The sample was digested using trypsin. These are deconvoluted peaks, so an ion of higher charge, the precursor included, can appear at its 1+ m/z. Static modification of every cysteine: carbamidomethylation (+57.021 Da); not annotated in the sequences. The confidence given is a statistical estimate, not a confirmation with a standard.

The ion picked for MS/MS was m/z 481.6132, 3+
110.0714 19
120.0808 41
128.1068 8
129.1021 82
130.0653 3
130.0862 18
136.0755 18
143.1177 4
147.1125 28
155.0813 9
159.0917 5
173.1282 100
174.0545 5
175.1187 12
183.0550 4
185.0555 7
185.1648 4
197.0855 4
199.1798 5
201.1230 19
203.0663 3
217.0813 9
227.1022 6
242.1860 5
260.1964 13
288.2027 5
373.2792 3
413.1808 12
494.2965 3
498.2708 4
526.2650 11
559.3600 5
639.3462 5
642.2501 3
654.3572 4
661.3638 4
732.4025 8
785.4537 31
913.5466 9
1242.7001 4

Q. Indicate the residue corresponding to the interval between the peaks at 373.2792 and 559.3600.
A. The distance between the peaks is 186.0808, which fits the residue mass of tryptophan (W), 186.0793.

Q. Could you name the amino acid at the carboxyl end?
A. Lysine (K).

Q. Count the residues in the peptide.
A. A total of 12 residues.

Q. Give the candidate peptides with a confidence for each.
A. TVTDIKPEWLLK
Estimated probability: 0.99
Competing matches: none found

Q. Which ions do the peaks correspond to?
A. 173.13 is a2, 129.10 is y1-H2O, 785.45 is y6, 147.11 is y1, 201.12 is b2, 130.09 is y1-NH3, 260.20 is y2, 413.18 is internal-PEW, 526.27 is internal-PEWL, 217.08 is internal-TD, 913.55 is y7, 227.10 is internal-PE, 242.19 is y2-H2O, 159.09 is imm W, 559.36 is y4, 639.35 is internal-PEWLL, 1242.70 is y10, 373.28 is y3